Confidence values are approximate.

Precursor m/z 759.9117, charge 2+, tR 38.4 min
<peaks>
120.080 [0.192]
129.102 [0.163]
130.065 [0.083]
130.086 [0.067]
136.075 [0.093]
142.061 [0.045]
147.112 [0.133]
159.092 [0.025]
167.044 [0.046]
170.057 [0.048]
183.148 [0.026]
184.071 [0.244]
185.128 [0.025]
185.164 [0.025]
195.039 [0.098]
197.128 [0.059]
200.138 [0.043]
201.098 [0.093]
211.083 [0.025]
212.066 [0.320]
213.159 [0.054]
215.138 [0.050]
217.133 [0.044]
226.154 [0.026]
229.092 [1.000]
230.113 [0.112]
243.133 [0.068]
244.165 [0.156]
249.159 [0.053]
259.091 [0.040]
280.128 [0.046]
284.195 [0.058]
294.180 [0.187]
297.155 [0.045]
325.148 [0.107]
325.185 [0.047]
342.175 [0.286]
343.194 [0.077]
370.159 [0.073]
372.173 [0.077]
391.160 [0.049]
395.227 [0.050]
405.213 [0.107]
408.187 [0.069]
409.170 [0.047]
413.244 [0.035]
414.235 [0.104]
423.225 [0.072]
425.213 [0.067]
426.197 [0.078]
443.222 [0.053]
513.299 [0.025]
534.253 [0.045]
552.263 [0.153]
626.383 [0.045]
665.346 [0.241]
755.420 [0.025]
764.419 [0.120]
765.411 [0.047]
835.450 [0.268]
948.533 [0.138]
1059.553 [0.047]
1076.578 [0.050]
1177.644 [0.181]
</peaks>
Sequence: NNITQIAVLEEFK
Probability correct: 99%
Modifications: none; Monoisotopic mass: 1517.8090 Da; Error: -0.1 ppm; Backbone bonds with an ion: 11 of 12; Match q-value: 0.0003; Neutral mass: 1517.809 Da; Residues the ladder does not order: none
Assigned peaks:
<peaks>
120.080 [0.192] (imm(F))
129.102 [0.163] (y1-H2O)
130.065 [0.083] (none)
130.086 [0.067] (y1-NH3)
136.075 [0.093] (none)
142.061 [0.045] (none)
147.112 [0.133] (y1)
159.092 [0.025] (none)
167.044 [0.046] (none)
170.057 [0.048] (none)
183.148 [0.026] (none)
184.071 [0.244] (none)
185.128 [0.025] (int. IA)
185.164 [0.025] (int. VL-CO)
195.039 [0.098] (none)
197.128 [0.059] (int. IT-H2O)
200.138 [0.043] (none)
201.098 [0.093] (a2)
211.083 [0.025] (b2-H2O)
212.066 [0.320] (b2-NH3)
213.159 [0.054] (int. VL)
215.138 [0.050] (int. IT)
217.133 [0.044] (none)
226.154 [0.026] (none)
229.092 [1.000] (b2)
230.113 [0.112] (int. TQ)
243.133 [0.068] (int. LE)
244.165 [0.156] (none)
249.159 [0.053] (none)
259.091 [0.040] (int. EE)
280.128 [0.046] (none)
284.195 [0.058] (int. IAV)
294.180 [0.187] (y2)
297.155 [0.045] (none)
325.148 [0.107] (b3-NH3)
325.185 [0.047] (int. ITQ-H2O)
342.175 [0.286] (b3)
343.194 [0.077] (int. ITQ)
370.159 [0.073] (none)
372.173 [0.077] (int. LEE)
391.160 [0.049] (none)
395.227 [0.050] (none)
405.213 [0.107] (y3-H2O)
408.187 [0.069] (none)
409.170 [0.047] (none)
413.244 [0.035] (none)
414.235 [0.104] (int. TQIA)
423.225 [0.072] (y3)
425.213 [0.067] (b4-H2O)
426.197 [0.078] (b4-NH3)
443.222 [0.053] (b4)
513.299 [0.025] (none)
534.253 [0.045] (y4-H2O)
552.263 [0.153] (y4)
626.383 [0.045] (none)
665.346 [0.241] (y5)
755.420 [0.025] (none)
764.419 [0.120] (y6)
765.411 [0.047] (none)
835.450 [0.268] (y7)
948.533 [0.138] (y8)
1059.553 [0.047] (none)
1076.578 [0.050] (none)
1177.644 [0.181] (y10)
</peaks>

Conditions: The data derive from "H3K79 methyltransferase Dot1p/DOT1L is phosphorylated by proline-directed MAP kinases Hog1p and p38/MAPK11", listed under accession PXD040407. The specimen is from Saccharomyces cerevisiae. Sample details: material: purified Dot1p protein (gel band). Peptides were produced with trypsin as the protease. The instrument used was Q Exactive HF.